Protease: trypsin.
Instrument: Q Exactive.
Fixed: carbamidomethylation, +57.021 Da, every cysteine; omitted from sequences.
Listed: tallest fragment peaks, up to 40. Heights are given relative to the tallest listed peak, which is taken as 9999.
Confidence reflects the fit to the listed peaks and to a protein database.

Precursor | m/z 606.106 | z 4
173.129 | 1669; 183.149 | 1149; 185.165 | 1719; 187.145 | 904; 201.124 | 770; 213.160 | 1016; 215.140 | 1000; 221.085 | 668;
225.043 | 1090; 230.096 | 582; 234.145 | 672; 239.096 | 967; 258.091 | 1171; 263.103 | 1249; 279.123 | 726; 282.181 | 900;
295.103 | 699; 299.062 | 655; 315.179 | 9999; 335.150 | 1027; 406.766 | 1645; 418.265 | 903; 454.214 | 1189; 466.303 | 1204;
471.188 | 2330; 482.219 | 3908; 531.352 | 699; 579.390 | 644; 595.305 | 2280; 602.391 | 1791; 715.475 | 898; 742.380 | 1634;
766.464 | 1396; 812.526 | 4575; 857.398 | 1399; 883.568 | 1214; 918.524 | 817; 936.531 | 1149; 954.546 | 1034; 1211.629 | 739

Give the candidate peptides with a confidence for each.
VLFVHGISTPCITLAPIALALSK, probability 99%

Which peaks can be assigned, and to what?
y2 (234.145) | y4 (418.265) | y5 (531.352) | y6 (602.391) | y7 (715.475) | y8 (812.526) | y8^2 (406.766) | y9 (883.568) | b2 (213.160) | b7 (766.464) | b9 (954.546) | b11 (1211.629) | y4-NH3^2 (201.124) | b9-H2O (936.531) | a2 (185.165) | int(LAP) (282.181) | int(PIALA) (466.303) | int(PIALAL) (579.390)